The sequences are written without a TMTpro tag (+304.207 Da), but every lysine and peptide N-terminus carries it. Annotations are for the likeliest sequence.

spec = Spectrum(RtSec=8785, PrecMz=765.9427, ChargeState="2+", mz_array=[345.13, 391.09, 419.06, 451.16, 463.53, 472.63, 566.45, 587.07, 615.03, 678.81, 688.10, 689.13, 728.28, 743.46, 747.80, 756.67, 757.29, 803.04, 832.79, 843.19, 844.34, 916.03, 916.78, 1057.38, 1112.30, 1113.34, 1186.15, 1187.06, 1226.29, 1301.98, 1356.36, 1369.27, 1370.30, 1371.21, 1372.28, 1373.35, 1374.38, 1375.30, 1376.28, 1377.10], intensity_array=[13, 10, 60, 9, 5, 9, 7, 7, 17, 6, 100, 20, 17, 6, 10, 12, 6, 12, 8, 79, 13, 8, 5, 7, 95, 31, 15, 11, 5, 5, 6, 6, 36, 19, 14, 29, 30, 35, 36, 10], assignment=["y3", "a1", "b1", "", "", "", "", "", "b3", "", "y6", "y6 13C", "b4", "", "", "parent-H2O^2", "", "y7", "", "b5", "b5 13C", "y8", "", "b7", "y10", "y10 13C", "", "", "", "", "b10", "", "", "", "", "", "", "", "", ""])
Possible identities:
* NPVIDTLELGR (99%)
Modifications: only the fixed ones
Elemental formula: C61[13C]7H116N16[15N]2O21
Monoisotopic mass: 1529.8738 Da
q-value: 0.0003
Stretches of unproven order: P2-V3, T6-L7, L9-G10

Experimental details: The origin of the sample is Bacillus phage SPO1. Sample conditions: material: phage-infected cell lysate; extract: soluble protein after heat treatment (PISA); multiplexed conditions: buffer control, 3′3′-cGAMP 200 µM, 3′3′-cGG 200 µM; heat gradient 48–58 °C. Peptides were generated by digestion with trypsin. Measured on Orbitrap Eclipse (CID). Fragment m/z values are accurate only to about 0.5.